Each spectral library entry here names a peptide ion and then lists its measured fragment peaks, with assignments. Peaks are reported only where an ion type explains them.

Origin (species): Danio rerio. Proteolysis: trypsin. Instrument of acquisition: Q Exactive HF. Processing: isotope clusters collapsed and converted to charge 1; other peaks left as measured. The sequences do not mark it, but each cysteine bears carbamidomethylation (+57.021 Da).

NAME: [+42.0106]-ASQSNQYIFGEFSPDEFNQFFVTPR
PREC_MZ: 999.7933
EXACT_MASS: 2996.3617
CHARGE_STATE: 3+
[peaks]
1) (373.220 10000) [y(3)]
2) (821.342 8857) [b(7)]
3) (272.172 6689) [y(2)]
4) (1496.707 5786) [y(12)]
5) (658.276 4792) [b(6)]
6) (1008.528 4712) [y(8)]
7) (619.359 3840) [y(5)]
8) (1155.580 3269) [y(9)]
9) (766.424 2849) [y(6)]
10) (894.475 2729) [y(7)]
11) (472.289 2424) [y(4)]
12) (1284.632 2316) [y(10)]
13) (1583.740 2156) [y(13)]
14) (804.326 1633) [b(7)-NH3]
15) (748.866 1611) [y(12)^2+]
16) (216.099 1552) [internal SQ]
17) (330.143 1255) [internal QSN]
18) (934.428 1202) [b(8)]
19) (334.140 1171) [internal FGE]
20) (213.088 1133) [internal PD]
21) (329.147 1074) [b(3)]
22) (1267.619 1071) [y(10)-NH3]
23) (917.403 1024) [b(8)-NH3]
24) (243.109 982) [internal NQ]
25) (416.177 771) [b(4)]
26) (311.135 756) [b(3)-H2O]
27) (1399.672 741) [y(11)]
28) (342.132 709) [internal PDE]
29) (641.256 646) [b(6)-NH3]
30) (1479.693 624) [y(12)-NH3]
31) (512.220 585) [b(5)-H2O]
32) (429.165 550) [internal SPDE]
Posterior probability: 99%

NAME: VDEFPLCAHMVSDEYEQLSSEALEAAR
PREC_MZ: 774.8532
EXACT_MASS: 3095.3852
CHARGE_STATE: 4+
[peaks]
1) (933.467 10000) [y(9)]
2) (846.433 5220) [y(8)]
3) (630.359 3059) [y(6)]
4) (559.321 2634) [y(5)]
5) (1046.554 2561) [y(10)]
6) (344.147 2245) [b(3)]
7) (759.394 2097) [y(7)]
8) (215.103 2067) [b(2)]
9) (446.235 1808) [y(4)]
10) (1630.697 1200) [b(14)]
11) (317.193 989) [y(3)]
12) (491.210 905) [b(4)]
13) (915.461 735) [y(9)-H2O]
14) (828.407 588) [y(8)-H2O]
15) (246.156 569) [y(2)]
16) (846.875 515) [y(15)-H2O^2+]
17) (217.083 507) [internal SE]
18) (245.076 496) [internal DE]
19) (1299.594 496) [b(11)]
20) (578.797 470) [y(11)-H2O^2+]
21) (1025.921 433) [b(17)^2+]
22) (277.118 422) [internal EF]
23) (242.148 387) [internal QL]
Posterior probability: 99%